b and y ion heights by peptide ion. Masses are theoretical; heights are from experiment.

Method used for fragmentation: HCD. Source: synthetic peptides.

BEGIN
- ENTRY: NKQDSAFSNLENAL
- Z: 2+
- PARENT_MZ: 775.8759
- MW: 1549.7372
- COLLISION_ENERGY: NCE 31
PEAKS
- x=132.102 y=39 <y1>
- x=203.139 y=81 <y2>
- x=243.145 y=75 <b2>
- x=317.182 y=54 <y3>
- x=371.204 y=49 <b3>
- x=396.188 y=9 <b7 2+>
- x=446.225 y=19 <y4>
- x=486.231 y=66 <b4>
- x=496.725 y=34 <b9 2+>
- x=553.267 y=57 <b10 2+>
- x=559.309 y=4 <y5>
- x=573.263 y=37 <b5>
- x=617.789 y=32 <b11 2+>
- x=644.300 y=97 <b6>
- x=674.810 y=22 <b12 2+>
- x=710.329 y=86 <b13 2+>
- x=760.384 y=4 <y7>
- x=791.368 y=100 <b7>
- x=878.400 y=44 <b8>
- x=907.452 y=4 <y8>
- x=992.443 y=97 <b9>
- x=1105.527 y=60 <b10>
- x=1234.570 y=59 <b11>
- x=1348.613 y=19 <b12>
- x=1419.650 y=6 <b13>
END

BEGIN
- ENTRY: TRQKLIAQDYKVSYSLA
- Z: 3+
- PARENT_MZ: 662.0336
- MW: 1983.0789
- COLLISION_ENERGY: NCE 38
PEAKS
- x=203.139 y=82 <y2>
- x=257.658 y=5 <b4 2+>
- x=258.156 y=30 <b2>
- x=290.171 y=6 <y3>
- x=314.200 y=68 <b5 2+>
- x=370.742 y=32 <b6 2+>
- x=386.215 y=19 <b3>
- x=406.261 y=8 <b7 2+>
- x=470.290 y=20 <b8 2+>
- x=514.310 y=92 <b4>
- x=527.804 y=70 <b9 2+>
- x=609.336 y=29 <b10 2+>
- x=627.394 y=100 <b5>
- x=673.383 y=51 <b11 2+>
- x=722.917 y=35 <b12 2+>
- x=740.478 y=72 <b6>
- x=766.433 y=28 <b13 2+>
- x=767.430 y=11 <y7>
- x=811.515 y=36 <b7>
- x=891.481 y=16 <b15 2+>
- x=939.573 y=26 <b8>
- x=1054.600 y=74 <b9>
- x=1217.664 y=38 <b10>
END

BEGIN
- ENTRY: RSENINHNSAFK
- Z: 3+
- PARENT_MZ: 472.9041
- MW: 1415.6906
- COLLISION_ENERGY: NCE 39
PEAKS
- x=147.113 y=79 <y1>
- x=183.113 y=6 <y3 2+>
- x=244.140 y=6 <b2>
- x=294.181 y=24 <y2>
- x=373.183 y=42 <b3>
- x=426.210 y=41 <b7 2+>
- x=452.250 y=5 <y4>
- x=483.231 y=54 <b8 2+>
- x=487.226 y=100 <b4>
- x=526.747 y=28 <b9 2+>
- x=566.293 y=17 <y5>
- x=600.310 y=29 <b5>
- x=703.352 y=13 <y6>
- x=714.353 y=83 <b6>
- x=851.412 y=6 <b7>
END